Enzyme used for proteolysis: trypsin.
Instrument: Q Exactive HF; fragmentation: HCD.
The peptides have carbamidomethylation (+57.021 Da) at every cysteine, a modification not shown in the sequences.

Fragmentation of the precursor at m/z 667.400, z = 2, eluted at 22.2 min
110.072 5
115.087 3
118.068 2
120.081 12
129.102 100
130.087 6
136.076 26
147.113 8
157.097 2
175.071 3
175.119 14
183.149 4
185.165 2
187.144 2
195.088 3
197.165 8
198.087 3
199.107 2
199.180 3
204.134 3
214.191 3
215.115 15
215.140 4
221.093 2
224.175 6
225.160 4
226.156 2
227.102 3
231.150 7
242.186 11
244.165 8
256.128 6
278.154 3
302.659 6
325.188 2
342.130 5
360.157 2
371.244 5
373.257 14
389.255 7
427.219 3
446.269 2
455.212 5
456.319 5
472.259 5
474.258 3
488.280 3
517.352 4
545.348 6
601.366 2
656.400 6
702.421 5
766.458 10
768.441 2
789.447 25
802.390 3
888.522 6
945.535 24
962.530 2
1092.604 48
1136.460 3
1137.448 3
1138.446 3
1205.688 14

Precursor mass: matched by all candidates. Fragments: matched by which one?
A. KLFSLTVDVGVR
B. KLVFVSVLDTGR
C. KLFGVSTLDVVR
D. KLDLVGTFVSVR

C, i.e. KLFGVSTLDVVR. The number of matched b and y ions is 6 for A, 4 for B, 13 for C and 4 for D.

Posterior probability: 99%
Marked peaks:
- y1, 175.119
- y3, 373.257
- y4, 488.280
- y5, 601.366
- y6, 702.421
- y7, 789.447
- y8, 888.522
- y9, 945.535
- y10, 1092.604
- y11, 1205.688
- b2, 242.186
- b3, 389.255
- b5, 545.348
- b2-H2O, 224.175
- b2-NH3, 225.160
- b3-H2O, 371.244
- a2, 214.191
- a5, 517.352
- GV-CO internal, 129.102
- GV internal, 157.097
- TL-CO internal, 187.144
- TL internal, 215.140
- immonium F, 120.081